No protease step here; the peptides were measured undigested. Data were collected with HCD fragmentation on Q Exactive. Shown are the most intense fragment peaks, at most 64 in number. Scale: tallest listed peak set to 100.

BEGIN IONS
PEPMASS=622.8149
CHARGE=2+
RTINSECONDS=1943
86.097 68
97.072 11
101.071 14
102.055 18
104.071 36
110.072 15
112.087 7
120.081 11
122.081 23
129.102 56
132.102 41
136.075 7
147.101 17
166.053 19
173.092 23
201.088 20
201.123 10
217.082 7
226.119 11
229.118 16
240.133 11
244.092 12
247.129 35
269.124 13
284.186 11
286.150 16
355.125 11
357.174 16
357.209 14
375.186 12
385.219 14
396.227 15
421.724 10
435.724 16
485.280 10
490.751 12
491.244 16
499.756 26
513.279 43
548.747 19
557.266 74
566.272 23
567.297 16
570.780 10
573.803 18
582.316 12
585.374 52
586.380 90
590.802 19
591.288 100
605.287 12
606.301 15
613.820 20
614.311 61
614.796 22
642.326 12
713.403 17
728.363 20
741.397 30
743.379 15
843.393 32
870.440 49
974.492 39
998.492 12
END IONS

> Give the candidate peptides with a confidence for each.
REKNNVEQDL
Match confidence: confident
Also possible: none in contention

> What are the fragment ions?
86.10 (Imm-L/I) | 101.07 (Imm-Q) | 102.06 (Imm-E) | 112.09 (Imm-R-NH3) | 132.10 (y1+) | 229.12 (y2-H2O+) | 247.13 (y2+) | 269.12 (b2-NH3+) | 286.15 (b2+) | 357.17 (y3-H2O+) | 375.19 (y3+) | 435.72 (b7++) | 490.75 (b8-H2O++) | 491.24 (b8-NH3++) | 499.76 (b8++) | 548.75 (b9-NH3++) | 557.27 (b9++) | 642.33 (b5+) | 713.40 (a6+) | 741.40 (b6+) | 870.44 (b7+) | 998.49 (b8+)

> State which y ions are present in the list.
y1, y2 and y3.